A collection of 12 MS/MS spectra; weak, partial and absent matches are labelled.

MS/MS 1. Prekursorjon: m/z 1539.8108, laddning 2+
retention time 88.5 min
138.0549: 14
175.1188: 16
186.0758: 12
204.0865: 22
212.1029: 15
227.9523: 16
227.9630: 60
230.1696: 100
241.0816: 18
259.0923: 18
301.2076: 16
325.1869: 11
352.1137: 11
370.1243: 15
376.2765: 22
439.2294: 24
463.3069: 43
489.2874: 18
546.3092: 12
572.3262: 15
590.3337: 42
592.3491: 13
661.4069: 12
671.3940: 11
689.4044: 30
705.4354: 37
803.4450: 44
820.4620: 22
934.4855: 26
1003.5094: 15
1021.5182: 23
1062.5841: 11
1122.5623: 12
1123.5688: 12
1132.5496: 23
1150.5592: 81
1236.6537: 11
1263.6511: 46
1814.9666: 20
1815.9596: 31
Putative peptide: [TMT6plex]-ASTTVNMSEIPNINISNLEDLESK[TMT6plex] with an M+1 precursor
Reliability: moderate
Lower-ranked matches: [TMT6plex]-ASTTVNMSEIPNINISN[Deamidated]LEDLESK[TMT6plex], very weak
Deamidation and a 13C precursor both add about 1 Da.
Species: Drosophila melanogaster
Marked peaks under the best match:
m/z 212.1029: int. PN
m/z 230.1696: intact tag
m/z 301.2076: b1
m/z 325.1869: int. IPN
m/z 376.2765: y1
m/z 439.2294: int. PNIN
m/z 463.3069: y2
m/z 489.2874: b3
m/z 572.3262: b4-H2O
m/z 590.3337: b4
m/z 592.3491: y3
m/z 661.4069: a5
m/z 671.3940: b5-H2O
m/z 689.4044: b5
m/z 705.4354: y4
m/z 803.4450: b6
m/z 820.4620: y5
m/z 934.4855: b7
m/z 1003.5094: b8-H2O
m/z 1021.5182: b8
m/z 1062.5841: y7
m/z 1122.5623: a9
m/z 1123.5688: a9 isotope
m/z 1132.5496: b9-H2O
m/z 1150.5592: b9
m/z 1263.6511: b10
m/z 1814.9666: b15
m/z 1815.9596: b15 isotope

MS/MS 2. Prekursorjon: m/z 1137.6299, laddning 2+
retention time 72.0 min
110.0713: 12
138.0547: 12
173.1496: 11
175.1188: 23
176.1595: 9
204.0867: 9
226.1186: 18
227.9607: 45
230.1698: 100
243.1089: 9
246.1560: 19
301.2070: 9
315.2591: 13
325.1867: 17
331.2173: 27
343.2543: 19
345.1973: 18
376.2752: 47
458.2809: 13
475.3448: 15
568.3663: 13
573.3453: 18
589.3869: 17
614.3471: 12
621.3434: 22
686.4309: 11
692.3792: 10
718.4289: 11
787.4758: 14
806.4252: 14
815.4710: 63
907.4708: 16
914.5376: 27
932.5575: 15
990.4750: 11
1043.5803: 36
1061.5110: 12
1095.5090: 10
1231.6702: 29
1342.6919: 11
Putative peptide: [TMT6plex]-TIT[Formyl]LEVEPSDTIENVK[TMT6plex]
Reliability: strong
Lower-ranked matches: n/a
Formula: C94[13C]8H170N20[15N]2O35; Cleavages seen: 11 of 15; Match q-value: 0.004
Marked peaks:
m/z 230.1698: intact tag
m/z 331.2173: b1
m/z 376.2752: y1
m/z 475.3448: y2
m/z 573.3453: b3
m/z 589.3869: y3
m/z 686.4309: b4
m/z 718.4289: y4
m/z 787.4758: a5
m/z 815.4710: b5
m/z 907.4708: y14-NH3 2+
m/z 914.5376: b6
m/z 932.5575: y6
m/z 1043.5803: b7
m/z 1231.6702: y9
m/z 1342.6919: b10

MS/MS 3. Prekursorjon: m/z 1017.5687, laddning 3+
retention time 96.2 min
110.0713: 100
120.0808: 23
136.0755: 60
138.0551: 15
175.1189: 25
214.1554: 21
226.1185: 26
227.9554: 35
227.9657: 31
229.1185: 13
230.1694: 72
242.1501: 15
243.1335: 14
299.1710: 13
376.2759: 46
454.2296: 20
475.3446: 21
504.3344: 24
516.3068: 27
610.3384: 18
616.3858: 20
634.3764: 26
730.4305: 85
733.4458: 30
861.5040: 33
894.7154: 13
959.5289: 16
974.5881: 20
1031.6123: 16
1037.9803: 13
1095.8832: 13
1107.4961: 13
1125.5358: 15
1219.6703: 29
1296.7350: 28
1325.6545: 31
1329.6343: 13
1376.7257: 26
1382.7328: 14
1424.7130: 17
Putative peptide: [TMT6plex]-LYQVQLGMGYLELP[Oxidation]QVELPEQK[TMT6plex] with an M+1 precursor
Reliability: strong
Lower-ranked matches: n/a
Formula: C134[13C]8H227N29[15N]2O40S; Cleavages seen: 10 of 21; Species: Drosophila melanogaster
Marked peaks:
m/z 136.0755: imm(Y)
m/z 230.1694: intact tag
m/z 299.1710: int. QLG
m/z 376.2759: y1
m/z 504.3344: y2
m/z 634.3764: b3
m/z 730.4305: y4
m/z 733.4458: b4
m/z 861.5040: b5
m/z 974.5881: b6
m/z 1031.6123: b7
m/z 1219.6703: b9
m/z 1382.7328: b10

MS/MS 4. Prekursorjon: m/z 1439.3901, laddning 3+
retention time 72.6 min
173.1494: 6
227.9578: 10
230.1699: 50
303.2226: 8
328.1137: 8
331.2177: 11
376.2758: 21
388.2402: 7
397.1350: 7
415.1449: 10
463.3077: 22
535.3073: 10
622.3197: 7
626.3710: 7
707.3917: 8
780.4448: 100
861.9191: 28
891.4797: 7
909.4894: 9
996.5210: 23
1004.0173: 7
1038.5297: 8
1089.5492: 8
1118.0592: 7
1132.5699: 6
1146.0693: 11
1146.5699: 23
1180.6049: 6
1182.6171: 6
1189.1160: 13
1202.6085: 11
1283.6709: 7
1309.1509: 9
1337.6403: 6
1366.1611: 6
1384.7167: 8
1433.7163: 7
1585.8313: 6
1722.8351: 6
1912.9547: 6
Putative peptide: [TMT6plex]-TGFTATTEC[Carbamidomethyl]RPVGDLGLGNGGIPDDSITTSVSEPGYSK[TMT6plex] with an M+1 precursor
Reliability: strong
Lower-ranked matches: [TMT6plex]-TGFTATTEC[Carbamidomethyl]RPVGDLGLGN[Deamidated]GGIPDDSITTSVSEPGYSK[TMT6plex], very weak
Deamidation and a 13C precursor both add about 1 Da.
Formula: C179[13C]8H298N46[15N]2O66S; Cleavages seen: 18 of 37; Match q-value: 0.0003; Species: Drosophila melanogaster
Marked peaks under the best match:
m/z 230.1699: intact tag
m/z 303.2226: a1
m/z 328.1137: int. PDD
m/z 331.2177: b1
m/z 376.2758: y1
m/z 388.2402: b2
m/z 415.1449: int. PDDS
m/z 463.3077: y2
m/z 535.3073: b3
m/z 626.3710: y3
m/z 707.3917: b5
m/z 780.4448: y5
m/z 861.9191: b14 2+
m/z 891.4797: b7-H2O
m/z 909.4894: b7
m/z 996.5210: y7
m/z 1004.0173: y17-H2O 2+
m/z 1038.5297: b8
m/z 1118.0592: y20-H2O 2+
m/z 1146.0693: b21 2+
m/z 1146.5699: y21-H2O 2+
m/z 1182.6171: y9
m/z 1202.6085: b22 2+
m/z 1283.6709: y10
m/z 1337.6403: b10-NH3
m/z 1366.1611: b25 2+
m/z 1384.7167: y11
m/z 1433.7163: b11-H2O
m/z 1722.8351: b14

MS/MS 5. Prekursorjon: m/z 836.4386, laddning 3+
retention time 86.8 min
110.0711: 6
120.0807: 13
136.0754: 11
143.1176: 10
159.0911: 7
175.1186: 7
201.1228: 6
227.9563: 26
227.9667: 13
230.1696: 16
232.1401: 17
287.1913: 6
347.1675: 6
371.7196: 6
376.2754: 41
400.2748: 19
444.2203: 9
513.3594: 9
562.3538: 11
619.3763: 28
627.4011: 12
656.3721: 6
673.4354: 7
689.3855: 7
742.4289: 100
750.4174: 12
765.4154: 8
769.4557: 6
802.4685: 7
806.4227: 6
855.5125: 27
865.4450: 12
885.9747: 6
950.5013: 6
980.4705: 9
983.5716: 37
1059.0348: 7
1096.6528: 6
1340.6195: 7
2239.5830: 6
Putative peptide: [TMT6plex]-GIINDLQIAGNTSDDMGWK[TMT6plex] with an M+1 precursor
Reliability: strong
Lower-ranked matches: n/a
Formula: C103[13C]8H178N26[15N]2O35S; Cleavages seen: 14 of 18; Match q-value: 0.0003; Species: Drosophila melanogaster
Marked peaks:
m/z 159.0911: imm(W)
m/z 230.1696: intact tag
m/z 287.1913: b1
m/z 376.2754: y1
m/z 400.2748: b2
m/z 513.3594: b3
m/z 562.3538: y2
m/z 619.3763: y3
m/z 627.4011: b4
m/z 742.4289: b5
m/z 750.4174: y4
m/z 855.5125: b6
m/z 865.4450: y5
m/z 980.4705: y6
m/z 983.5716: b7
m/z 1096.6528: b8

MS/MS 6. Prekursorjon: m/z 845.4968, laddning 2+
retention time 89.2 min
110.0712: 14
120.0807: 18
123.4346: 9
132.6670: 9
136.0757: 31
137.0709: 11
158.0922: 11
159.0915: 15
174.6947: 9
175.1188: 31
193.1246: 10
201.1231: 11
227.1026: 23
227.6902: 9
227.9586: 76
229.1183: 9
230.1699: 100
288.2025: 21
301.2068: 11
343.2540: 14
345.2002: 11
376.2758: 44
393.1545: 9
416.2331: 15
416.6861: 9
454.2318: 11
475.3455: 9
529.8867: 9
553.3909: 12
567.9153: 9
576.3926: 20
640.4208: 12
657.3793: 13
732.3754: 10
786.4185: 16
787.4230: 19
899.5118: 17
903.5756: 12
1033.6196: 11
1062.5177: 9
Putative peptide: [TMT6plex]-DALQELVDTVK[TMT6plex] with an M+1 precursor
Reliability: very strong
Lower-ranked matches: n/a
Formula: C69[13C]8H131N15[15N]2O24; Cleavages seen: 8 of 10; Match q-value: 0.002; Species: Drosophila melanogaster
Marked peaks:
m/z 230.1699: intact tag
m/z 345.2002: b1
m/z 376.2758: y1
m/z 416.2331: b2
m/z 475.3455: y2
m/z 576.3926: y3
m/z 657.3793: b4
m/z 786.4185: b5
m/z 787.4230: b5 isotope
m/z 899.5118: b6
m/z 903.5756: y6

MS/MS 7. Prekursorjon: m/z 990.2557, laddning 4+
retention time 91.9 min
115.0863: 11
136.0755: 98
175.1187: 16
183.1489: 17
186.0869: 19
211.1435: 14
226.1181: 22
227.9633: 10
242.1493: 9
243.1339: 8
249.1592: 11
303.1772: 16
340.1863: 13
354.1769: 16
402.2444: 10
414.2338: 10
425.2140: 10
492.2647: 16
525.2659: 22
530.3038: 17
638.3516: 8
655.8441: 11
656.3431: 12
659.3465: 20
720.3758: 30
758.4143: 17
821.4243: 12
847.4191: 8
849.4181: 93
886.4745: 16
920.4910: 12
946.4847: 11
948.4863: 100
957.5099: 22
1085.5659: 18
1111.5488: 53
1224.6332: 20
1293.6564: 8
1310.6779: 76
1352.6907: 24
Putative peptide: [TMT6plex]-FDLDEVYLQPLEGQIETEGQLPQQAQVEQVQR with an M+1 precursor
Reliability: moderate
Lower-ranked matches: [TMT6plex]-FDLDEVYLQPLEGQ[Deamidated]IETEGQLPQQAQVEQVQR, very weak; [TMT6plex]-FDLDEVYLQPLEGQIETEGQ[Deamidated]LPQQAQVEQVQR, very weak
Deamidation and a 13C precursor both add about 1 Da.
Species: Drosophila melanogaster
Marked peaks under the best match:
m/z 136.0755: imm(Y)
m/z 175.1187: y1
m/z 183.1489: int. PL-CO
m/z 186.0869: int. GQ
m/z 211.1435: int. PL
m/z 226.1181: int. QP
m/z 242.1493: int. LQ
m/z 243.1339: int. LE
m/z 303.1772: y2
m/z 340.1863: int. PLE
m/z 354.1769: int. PQQ
m/z 402.2444: y3
m/z 425.2140: int. PQQA
m/z 492.2647: b2
m/z 525.2659: int. PLEGQ
m/z 530.3038: y4
m/z 638.3516: int. PLEGQI
m/z 655.8441: y11 2+
m/z 656.3431: y11 2+ isotope
m/z 659.3465: y5
m/z 720.3758: b4
m/z 758.4143: y6
m/z 821.4243: a5
m/z 849.4181: b5
m/z 886.4745: y7
m/z 920.4910: a6
m/z 948.4863: b6
m/z 957.5099: y8
m/z 1085.5659: y9
m/z 1111.5488: b7
m/z 1224.6332: b8
m/z 1293.6564: y11-NH3
m/z 1310.6779: y11
m/z 1352.6907: b9

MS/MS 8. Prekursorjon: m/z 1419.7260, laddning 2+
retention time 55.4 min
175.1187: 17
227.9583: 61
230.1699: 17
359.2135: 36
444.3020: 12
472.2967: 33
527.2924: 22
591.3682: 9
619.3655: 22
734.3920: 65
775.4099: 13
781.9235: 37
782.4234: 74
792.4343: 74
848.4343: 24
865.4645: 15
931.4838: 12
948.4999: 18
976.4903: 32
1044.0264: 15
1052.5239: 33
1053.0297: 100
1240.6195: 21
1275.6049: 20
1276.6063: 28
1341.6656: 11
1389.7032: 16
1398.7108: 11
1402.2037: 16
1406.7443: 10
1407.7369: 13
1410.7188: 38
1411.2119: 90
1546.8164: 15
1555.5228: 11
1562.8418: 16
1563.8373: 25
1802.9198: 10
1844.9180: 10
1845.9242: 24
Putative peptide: [TMT6plex]-ELFDNQPSDSSVAAQARPPAPAPSR with an M+1 precursor
Reliability: strong
Lower-ranked matches: n/a
Formula: C119[13C]4H194N35[15N]O41; Cleavages seen: 10 of 24; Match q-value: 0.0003; Species: Drosophila melanogaster
Marked peaks:
m/z 175.1187: y1
m/z 230.1699: intact tag
m/z 359.2135: b1
m/z 444.3020: a2
m/z 472.2967: b2
m/z 527.2924: y5
m/z 591.3682: a3
m/z 619.3655: b3
m/z 734.3920: b4
m/z 775.4099: y8-NH3
m/z 781.9235: y16 2+
m/z 782.4234: y16 2+ isotope
m/z 792.4343: y8
m/z 848.4343: b5
m/z 931.4838: y19 2+
m/z 948.4999: a6
m/z 976.4903: b6
m/z 1044.0264: y21-NH3 2+
m/z 1052.5239: y21 2+
m/z 1053.0297: y21 2+ isotope
m/z 1275.6049: b9
m/z 1276.6063: b9 isotope
m/z 1410.7188: parent-NH3 2+
m/z 1411.2119: parent-NH3 2+ isotope
m/z 1562.8418: y16
m/z 1563.8373: y16 isotope
m/z 1844.9180: y19-NH3
m/z 1845.9242: y19-NH3 isotope

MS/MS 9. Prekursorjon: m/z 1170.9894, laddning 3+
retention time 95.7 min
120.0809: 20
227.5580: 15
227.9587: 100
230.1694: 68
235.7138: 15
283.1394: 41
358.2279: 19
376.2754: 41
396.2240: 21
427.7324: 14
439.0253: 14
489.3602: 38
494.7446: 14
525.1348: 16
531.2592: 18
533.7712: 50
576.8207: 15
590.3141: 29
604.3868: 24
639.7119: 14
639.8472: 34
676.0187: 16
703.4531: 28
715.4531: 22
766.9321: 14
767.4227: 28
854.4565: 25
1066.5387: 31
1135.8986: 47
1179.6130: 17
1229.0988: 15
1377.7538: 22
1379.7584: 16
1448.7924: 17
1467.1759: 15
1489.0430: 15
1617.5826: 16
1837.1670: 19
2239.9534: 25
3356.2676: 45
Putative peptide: [TMT6plex]-HALSESPDIVVATPANLLAYAEAGSVVDLK[TMT6plex] with an M+2 precursor
Reliability: strong
Lower-ranked matches: n/a
Formula: C152[13C]8H260N36[15N]2O49; Cleavages seen: 11 of 29; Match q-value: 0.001; Species: Drosophila melanogaster
Marked peaks:
m/z 230.1694: intact tag
m/z 283.1394: int. PAN
m/z 376.2754: y1
m/z 396.2240: int. PANL
m/z 427.7324: b6 2+
m/z 489.3602: y2
m/z 533.7712: b8 2+
m/z 590.3141: b9 2+
m/z 604.3868: y3
m/z 639.8472: b10 2+
m/z 703.4531: y4
m/z 767.4227: b5
m/z 854.4565: b6
m/z 1066.5387: b8
m/z 1179.6130: b9
m/z 1377.7538: b11
m/z 1448.7924: b12

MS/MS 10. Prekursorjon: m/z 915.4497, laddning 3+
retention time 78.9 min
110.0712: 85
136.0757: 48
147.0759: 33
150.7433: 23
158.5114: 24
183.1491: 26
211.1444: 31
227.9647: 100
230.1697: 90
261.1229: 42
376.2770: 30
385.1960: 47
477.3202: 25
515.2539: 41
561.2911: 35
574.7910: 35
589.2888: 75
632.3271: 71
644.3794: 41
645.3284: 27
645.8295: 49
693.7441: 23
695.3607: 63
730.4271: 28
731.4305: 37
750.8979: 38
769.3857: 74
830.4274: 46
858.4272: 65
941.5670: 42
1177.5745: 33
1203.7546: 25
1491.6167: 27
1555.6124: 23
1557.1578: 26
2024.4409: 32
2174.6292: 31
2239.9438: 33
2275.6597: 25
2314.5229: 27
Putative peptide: [TMT6plex]-EAMAHPYFLPIVNGQMNPNNQQ with an M+2 precursor
Reliability: moderate
Lower-ranked matches: [TMT6plex]-EAMAHPYFLPIVN[Deamidated]GQMNPNNQQ with an M+1 precursor, very weak
Deamidation and a 13C precursor both add about 1 Da.
Marked peaks under the best match:
m/z 110.0712: imm(H)
m/z 136.0757: imm(Y)
m/z 147.0759: y1
m/z 230.1697: intact tag
m/z 385.1960: b5 2+
m/z 515.2539: b7 2+
m/z 561.2911: b3
m/z 632.3271: b4
m/z 645.3284: b9 2+
m/z 645.8295: b9 2+ isotope
m/z 769.3857: b5
m/z 1177.5745: b19 2+

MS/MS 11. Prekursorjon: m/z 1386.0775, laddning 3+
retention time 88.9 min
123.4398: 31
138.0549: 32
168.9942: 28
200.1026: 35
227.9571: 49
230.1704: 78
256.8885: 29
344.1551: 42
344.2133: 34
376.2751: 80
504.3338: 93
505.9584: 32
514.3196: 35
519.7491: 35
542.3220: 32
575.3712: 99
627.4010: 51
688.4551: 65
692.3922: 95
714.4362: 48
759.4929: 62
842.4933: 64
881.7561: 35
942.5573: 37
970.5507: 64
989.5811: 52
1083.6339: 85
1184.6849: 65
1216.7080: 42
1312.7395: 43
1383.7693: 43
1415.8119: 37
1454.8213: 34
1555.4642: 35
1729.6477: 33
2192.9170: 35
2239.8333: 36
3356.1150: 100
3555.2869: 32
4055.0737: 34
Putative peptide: [TMT6plex]-NVALSQQLTQAANSAVQATAAQSEQAQVQTEALAQK[TMT6plex] with an M+1 precursor
Reliability: strong
Lower-ranked matches: n/a
Formula: C169[13C]8H298N50[15N]2O62; Cleavages seen: 19 of 35; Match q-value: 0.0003; Species: Drosophila melanogaster
Marked peaks:
m/z 200.1026: int. QA
m/z 230.1704: intact tag
m/z 344.1551: int. SQQ
m/z 344.2133: b1
m/z 376.2751: y1
m/z 504.3338: y2
m/z 514.3196: b3
m/z 575.3712: y3
m/z 627.4010: b4
m/z 688.4551: y4
m/z 714.4362: b5
m/z 759.4929: y5
m/z 842.4933: b6
m/z 942.5573: a7
m/z 970.5507: b7
m/z 989.5811: y7
m/z 1083.6339: b8
m/z 1184.6849: b9
m/z 1216.7080: y9
m/z 1312.7395: b10
m/z 1383.7693: b11
m/z 1415.8119: y11
m/z 1454.8213: b12

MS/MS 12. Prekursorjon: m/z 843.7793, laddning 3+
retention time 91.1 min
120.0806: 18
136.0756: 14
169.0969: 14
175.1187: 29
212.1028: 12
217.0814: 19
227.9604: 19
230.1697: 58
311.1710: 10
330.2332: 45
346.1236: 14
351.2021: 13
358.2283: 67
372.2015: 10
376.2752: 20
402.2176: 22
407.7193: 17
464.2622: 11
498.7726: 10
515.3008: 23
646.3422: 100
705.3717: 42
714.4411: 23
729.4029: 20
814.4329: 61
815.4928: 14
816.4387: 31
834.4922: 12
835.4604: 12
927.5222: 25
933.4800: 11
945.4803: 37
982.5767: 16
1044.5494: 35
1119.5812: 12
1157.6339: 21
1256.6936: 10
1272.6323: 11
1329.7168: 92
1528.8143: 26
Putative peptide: [TMT6plex]-GDIMPALSEEVIVESPNVIMR with an M+1 precursor
Reliability: very strong
Lower-ranked matches: n/a
Formula: C107[13C]4H187N26[15N]O35S2; Cleavages seen: 12 of 20; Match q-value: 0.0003; Species: Drosophila melanogaster
Marked peaks:
m/z 169.0969: int. PA
m/z 175.1187: y1
m/z 212.1028: int. PN
m/z 217.0814: int. SE
m/z 230.1697: intact tag
m/z 311.1710: int. PNV
m/z 346.1236: int. SEE
m/z 402.2176: b2
m/z 515.3008: b3
m/z 646.3422: b4
m/z 729.4029: y6
m/z 814.4329: b6
m/z 816.4387: y7
m/z 927.5222: b7
m/z 933.4800: y17-NH3 2+
m/z 945.4803: y8
m/z 1044.5494: y9
m/z 1157.6339: y10
m/z 1256.6936: y11
m/z 1272.6323: b10

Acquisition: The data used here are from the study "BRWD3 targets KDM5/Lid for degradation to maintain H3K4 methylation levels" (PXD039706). This sample is of Drosophila melanogaster origin. The sample: material: embryos; time: 18-24 h after egg laying; extract: anti-HA immunoprecipitation; mixed conditions: BRWD3-HA IP and Oregon-R control IP, 3 replicates each. Proteolysis was carried out with trypsin. Fragmentation was carried out by HCD, with Orbitrap Fusion as the instrument.